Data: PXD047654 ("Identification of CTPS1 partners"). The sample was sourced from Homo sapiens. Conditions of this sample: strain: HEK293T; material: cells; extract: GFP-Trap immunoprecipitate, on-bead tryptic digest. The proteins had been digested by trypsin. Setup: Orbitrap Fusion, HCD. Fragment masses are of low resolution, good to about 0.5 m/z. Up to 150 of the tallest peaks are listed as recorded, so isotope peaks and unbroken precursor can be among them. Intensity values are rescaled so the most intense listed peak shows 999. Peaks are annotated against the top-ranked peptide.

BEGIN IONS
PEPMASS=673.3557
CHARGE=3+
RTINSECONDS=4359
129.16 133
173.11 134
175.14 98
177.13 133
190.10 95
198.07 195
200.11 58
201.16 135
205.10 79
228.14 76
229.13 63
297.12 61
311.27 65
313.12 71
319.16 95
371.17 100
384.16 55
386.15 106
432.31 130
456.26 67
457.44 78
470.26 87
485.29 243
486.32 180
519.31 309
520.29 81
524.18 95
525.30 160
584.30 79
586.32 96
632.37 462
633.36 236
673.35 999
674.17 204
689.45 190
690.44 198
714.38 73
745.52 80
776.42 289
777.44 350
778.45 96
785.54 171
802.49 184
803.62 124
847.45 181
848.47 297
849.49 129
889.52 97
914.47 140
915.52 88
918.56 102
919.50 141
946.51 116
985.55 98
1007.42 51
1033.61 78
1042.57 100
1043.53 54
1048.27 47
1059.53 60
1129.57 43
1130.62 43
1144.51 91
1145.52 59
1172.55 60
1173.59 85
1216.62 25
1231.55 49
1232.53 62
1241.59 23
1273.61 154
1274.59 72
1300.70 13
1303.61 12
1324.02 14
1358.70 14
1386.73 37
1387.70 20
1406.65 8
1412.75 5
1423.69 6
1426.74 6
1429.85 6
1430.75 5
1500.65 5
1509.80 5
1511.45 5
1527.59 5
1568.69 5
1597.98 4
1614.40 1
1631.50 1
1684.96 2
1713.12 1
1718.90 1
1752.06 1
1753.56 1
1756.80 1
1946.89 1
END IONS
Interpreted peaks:
| m/z | ion |
|---|---|
| 175.14 | y1 +R |
| 319.16 | y3 +SG |
| 432.31 | y4 +L |
| 519.31 | y5 +S |
| 632.37 | y6 +L |
| 745.52 | y7 +I |
| 802.49 | y8 +G |
| 889.52 | y9 +S |
| 1033.61 | y11 +GS |
| 201.16 | b2 +SL |
| 914.47 | b8 |
| 985.55 | b9 +A |
| 1042.57 | b10 +G |
| 1129.57 | b11 +S |
| 1216.62 | b12 +S |
| 1273.61 | b13 +G |
| 1386.73 | b14 +I |
| 525.30 | b5-H2O |
| 173.11 | a2 |
| 1358.70 | a14 |
| 520.29 | y5 iso1 |
| 633.36 | y6 iso1 |
| 803.62 | y8 iso1 |
| 915.52 | b8 iso1 |
| 1043.53 | b10 iso1 |
| 1274.59 | b13 iso1 |
| 1387.70 | b14 iso1 |
Best candidate: SLDRALEEAGSSGILSLSGR
Estimated confidence: firm, 99%
Modifications: none; Molecular formula: C83H144N26O32; Monoisotopic mass: 2017.0440 Da; Cleavages seen: 12 of 19; Source protein: Leucine-rich repeat and calponin homology domain-containing protein 2 (LRCH2, Q5VUJ6); Taxon: Homo sapiens; Precursor neutral mass: 2017.045 Da; Residues whose order the peaks leave open: S1-L2, D3-E8, S18-G19